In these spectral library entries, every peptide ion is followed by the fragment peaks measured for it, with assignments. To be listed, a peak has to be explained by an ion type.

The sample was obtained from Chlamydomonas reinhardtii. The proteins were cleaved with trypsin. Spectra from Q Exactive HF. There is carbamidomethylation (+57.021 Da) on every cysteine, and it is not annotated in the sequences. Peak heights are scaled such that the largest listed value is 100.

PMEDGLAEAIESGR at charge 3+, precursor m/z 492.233
158.092  5 y1-NH3;
175.118  14 y1;
229.100  4 b2;
302.145  6 y3-NH3;
319.172  23 y3;
358.141  11 b3;
430.207  13 y4-H2O;
448.213  100 y4;
473.169  19 b4;
530.193  15 b5;
561.296  54 y5;
615.281  29 y12-NH3++;
743.376  21 y7-H2O;
761.383  31 y7
Posterior probability: 0.99

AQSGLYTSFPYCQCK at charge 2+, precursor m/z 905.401
136.076  1 immonium Y;
183.077  2 b2-NH3;
200.102  4 b2;
258.145  3 SGL internal;
261.125  1 PY internal;
418.174  4 y3-NH3;
595.232  11 y4;
855.352  100 y6;
1002.425  16 y7;
1089.443  15 y8;
1190.497  14 y9;
1353.583  39 y10
Posterior probability: 0.99